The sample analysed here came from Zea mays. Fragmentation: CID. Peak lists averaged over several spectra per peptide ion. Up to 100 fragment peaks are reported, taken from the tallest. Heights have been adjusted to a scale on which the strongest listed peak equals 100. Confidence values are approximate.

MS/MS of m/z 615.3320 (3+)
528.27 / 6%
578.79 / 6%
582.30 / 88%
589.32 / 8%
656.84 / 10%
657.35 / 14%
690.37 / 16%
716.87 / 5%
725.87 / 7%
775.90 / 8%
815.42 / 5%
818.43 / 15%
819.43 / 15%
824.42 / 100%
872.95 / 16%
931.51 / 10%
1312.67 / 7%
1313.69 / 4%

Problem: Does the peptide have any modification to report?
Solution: No, there is none to report.

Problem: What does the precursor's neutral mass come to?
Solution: Take the m/z, subtract 1.00728, multiply what remains by 3, and you get 1842.974 Da.

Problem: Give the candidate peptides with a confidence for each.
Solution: VPPTHPHFLQTTELAR 0.99

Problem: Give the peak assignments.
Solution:
582.30 y15^3
589.32 y5
656.84 y11^2
657.35 y11^2 M+1
690.37 y6
775.90 y13^2
815.42 y14-H2O^2
818.43 y7
819.43 y7 M+1
824.42 y14^2
872.95 y15^2
931.51 y8
1312.67 y11
1313.69 y11 M+1